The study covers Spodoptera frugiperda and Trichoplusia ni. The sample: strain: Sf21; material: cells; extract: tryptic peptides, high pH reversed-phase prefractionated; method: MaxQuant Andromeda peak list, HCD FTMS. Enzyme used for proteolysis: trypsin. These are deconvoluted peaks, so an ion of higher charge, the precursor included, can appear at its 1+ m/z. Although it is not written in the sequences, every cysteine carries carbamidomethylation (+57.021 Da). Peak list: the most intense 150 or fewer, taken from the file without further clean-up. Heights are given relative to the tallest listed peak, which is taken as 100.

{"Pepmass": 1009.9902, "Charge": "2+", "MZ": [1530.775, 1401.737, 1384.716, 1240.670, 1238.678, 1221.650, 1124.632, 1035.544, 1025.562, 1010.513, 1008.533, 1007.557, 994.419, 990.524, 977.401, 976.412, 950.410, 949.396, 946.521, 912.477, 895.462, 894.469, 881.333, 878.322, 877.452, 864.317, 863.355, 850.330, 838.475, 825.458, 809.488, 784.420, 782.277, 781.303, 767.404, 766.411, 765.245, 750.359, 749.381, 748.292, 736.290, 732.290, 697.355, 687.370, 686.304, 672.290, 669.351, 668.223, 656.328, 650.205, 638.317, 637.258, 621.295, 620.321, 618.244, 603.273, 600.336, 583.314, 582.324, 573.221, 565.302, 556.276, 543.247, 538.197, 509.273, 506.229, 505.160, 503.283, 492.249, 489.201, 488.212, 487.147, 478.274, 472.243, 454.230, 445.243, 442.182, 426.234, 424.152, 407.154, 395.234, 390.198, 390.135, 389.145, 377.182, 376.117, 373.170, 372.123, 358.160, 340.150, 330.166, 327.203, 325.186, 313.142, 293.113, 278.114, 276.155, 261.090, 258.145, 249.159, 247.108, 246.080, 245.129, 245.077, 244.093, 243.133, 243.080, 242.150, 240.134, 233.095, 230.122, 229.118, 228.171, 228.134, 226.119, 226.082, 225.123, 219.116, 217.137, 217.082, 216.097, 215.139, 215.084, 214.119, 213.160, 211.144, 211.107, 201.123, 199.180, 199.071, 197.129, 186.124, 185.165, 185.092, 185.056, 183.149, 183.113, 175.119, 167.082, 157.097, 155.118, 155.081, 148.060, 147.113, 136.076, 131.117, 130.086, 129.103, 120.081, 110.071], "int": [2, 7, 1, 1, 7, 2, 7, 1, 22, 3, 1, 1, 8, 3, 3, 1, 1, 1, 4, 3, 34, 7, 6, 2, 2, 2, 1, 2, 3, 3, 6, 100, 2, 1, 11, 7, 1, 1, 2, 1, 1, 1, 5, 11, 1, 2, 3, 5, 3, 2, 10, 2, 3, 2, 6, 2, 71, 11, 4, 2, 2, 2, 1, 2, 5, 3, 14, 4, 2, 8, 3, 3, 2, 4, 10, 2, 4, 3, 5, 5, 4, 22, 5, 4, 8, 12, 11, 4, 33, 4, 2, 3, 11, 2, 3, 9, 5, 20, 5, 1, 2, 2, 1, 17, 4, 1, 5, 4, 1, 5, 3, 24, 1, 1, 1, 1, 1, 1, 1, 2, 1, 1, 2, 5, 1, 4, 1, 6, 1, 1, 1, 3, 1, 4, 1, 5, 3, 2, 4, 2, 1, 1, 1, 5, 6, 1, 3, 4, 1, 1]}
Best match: IDEMEYNVLQPSPLNEK
Probability correct: 0.99
Alternatives: n/a
Mods: none; Intensity explained: 78%; Bonds covered: 15 of 16; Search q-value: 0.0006
Peak identities:
y(7) 784.420
y(5) 600.336
b(3) 358.160
b(2) 229.118
y(9) 1025.562
y(3) 390.198
internal EM 261.090
internal DE 245.077
internal DEME 505.160
internal DEM 376.117
y(5)-NH3 583.314
internal PLN 325.186
y(6) 687.370
y(3)-NH3 373.170
internal PLNE 454.230
internal PSPLNE 638.317
internal YN 278.114
b(8) 994.419
internal YNV 377.182
b(4) 489.201
y(11) 1238.678
y(12) 1401.737
y(8)-H2O 894.469
y(7)-H2O 766.411
y(10) 1124.632
Imm-Y 136.076
b(5) 618.244
a(2) 201.123
y(1) 147.113
internal NV 214.119
y(2)-H2O 258.145
y(2) 276.155
internal EME 390.135
internal PL-CO 183.149
internal EM-H2O 243.080
internal MEY 424.152
internal EYN 407.154
internal PSPLN 509.273
internal EM-CO 233.095
y(1)-H2O 129.103
internal EME-H2O 372.123
internal PS-H2O 167.082
internal PS 185.092
b(3)-H2O 340.150
internal LQ 242.150
y(4) 503.283
internal NE 244.093
internal PL 211.144
y(5)-H2O 582.324
internal EYN-H2O 389.145
internal NVL 327.203
internal EY 293.113
y(1)-NH3 130.086
y(6)-H2O 669.351
y(8) 912.477
internal NV-CO 186.124
b(2) isotope 230.122
b(8)-NH3 977.401
internal LQPS 426.234
a(3) 330.166
y(11)-NH3 1221.650
y(13) 1530.775
b(7)-NH3 878.322
internal MEYN 538.197
internal PS-CO 157.097
internal DE isotope 246.080
internal DE-CO 217.082
b(6) 781.303
internal VL 213.160
y(12)-NH3 1384.716
internal LN 228.134
internal QP 226.119
internal NE-H2O 226.082
internal NE-CO 216.097
internal VL-CO 185.165
b(2)-H2O 211.107
b(8)-H2O 976.412
y(9)-H2O 1007.557